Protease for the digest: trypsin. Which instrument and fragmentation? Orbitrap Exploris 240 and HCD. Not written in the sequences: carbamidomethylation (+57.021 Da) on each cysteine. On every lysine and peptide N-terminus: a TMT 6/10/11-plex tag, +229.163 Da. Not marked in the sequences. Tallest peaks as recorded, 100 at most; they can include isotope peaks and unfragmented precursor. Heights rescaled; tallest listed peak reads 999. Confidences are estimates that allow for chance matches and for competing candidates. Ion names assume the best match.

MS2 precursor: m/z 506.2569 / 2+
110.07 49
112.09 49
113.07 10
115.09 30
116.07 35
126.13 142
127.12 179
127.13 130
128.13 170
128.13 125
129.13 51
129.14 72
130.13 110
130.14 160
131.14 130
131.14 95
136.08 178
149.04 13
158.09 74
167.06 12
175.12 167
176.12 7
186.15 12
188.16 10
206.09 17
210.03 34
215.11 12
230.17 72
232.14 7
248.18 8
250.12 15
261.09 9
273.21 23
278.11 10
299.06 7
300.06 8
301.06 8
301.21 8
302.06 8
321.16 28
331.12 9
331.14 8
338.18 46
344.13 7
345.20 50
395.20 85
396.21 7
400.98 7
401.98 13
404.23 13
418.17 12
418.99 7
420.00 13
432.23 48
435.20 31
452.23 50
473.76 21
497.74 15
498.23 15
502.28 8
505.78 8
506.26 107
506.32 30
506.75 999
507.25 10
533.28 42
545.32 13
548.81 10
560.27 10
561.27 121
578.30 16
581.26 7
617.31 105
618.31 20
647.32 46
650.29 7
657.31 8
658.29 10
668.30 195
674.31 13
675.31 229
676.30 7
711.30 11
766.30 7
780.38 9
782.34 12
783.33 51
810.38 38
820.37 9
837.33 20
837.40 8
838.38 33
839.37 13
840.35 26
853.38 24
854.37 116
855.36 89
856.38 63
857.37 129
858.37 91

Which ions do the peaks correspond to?
175.12: y1, 232.14: y2, 395.20: y3, 711.30: y6, 301.21: b1, 502.28: b3, 617.31: b4, 780.38: b5, 837.40: b6, 158.09: y1-NH3, 215.11: y2-NH3, 820.37: b6-NH3, 273.21: a1, 497.74: p-NH3^2, 506.26: p^2, 112.09: immonium R-NH3, 136.08: immonium Y, 230.17: whole tag, 126.13: tag reporter, 127.12: tag reporter, 127.13: tag reporter, 128.13: tag reporter, 128.13: tag reporter, 129.13: tag reporter, 129.14: tag reporter, 130.13: tag reporter, 130.14: tag reporter, 131.14: tag reporter, 131.14: tag reporter, 176.12: y1+i, 396.21: y3+i, 618.31: b4+i

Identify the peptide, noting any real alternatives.
ASNDYGR
Probability correct: 0.99
Other candidates: nothing close

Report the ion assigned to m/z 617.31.
At m/z 617.31: b4, corresponding to the first 4 residues (ASND), charge 1+.